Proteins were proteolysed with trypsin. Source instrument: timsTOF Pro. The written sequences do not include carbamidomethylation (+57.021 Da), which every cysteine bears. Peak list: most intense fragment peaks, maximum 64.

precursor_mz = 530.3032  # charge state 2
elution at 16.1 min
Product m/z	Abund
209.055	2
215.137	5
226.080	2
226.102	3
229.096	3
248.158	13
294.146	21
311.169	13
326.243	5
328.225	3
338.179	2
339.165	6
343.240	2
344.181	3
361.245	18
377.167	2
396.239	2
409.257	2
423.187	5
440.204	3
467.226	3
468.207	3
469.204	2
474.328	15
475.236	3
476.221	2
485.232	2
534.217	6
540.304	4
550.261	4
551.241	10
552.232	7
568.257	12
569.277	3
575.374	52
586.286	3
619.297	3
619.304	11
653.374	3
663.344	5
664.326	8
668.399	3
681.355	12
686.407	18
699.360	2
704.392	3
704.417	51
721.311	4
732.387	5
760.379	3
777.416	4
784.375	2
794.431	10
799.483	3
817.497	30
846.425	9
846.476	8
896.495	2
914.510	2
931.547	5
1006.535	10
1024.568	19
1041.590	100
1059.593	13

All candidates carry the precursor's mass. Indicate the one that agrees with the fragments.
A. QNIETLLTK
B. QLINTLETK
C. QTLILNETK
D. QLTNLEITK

A; QNIETLLTK.

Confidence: 0.99
Labelled peaks:
- 248.158: y2
- 361.245: y3
- 474.328: y4
- 575.374: y5
- 704.417: y6
- 817.497: y7
- 409.257: y7++
- 931.547: y8
- 485.232: b4
- 586.286: b5
- 699.360: b6
- 343.240: y3-H2O
- 686.407: y6-H2O
- 799.483: y7-H2O
- 914.510: y8-NH3
- 226.080: b2-NH3
- 338.179: b3-H2O
- 339.165: b3-NH3
- 467.226: b4-H2O
- 468.207: b4-NH3
- 681.355: b6-H2O
- 794.431: b7-H2O
- 215.137: internal-TL
- 344.181: internal-IET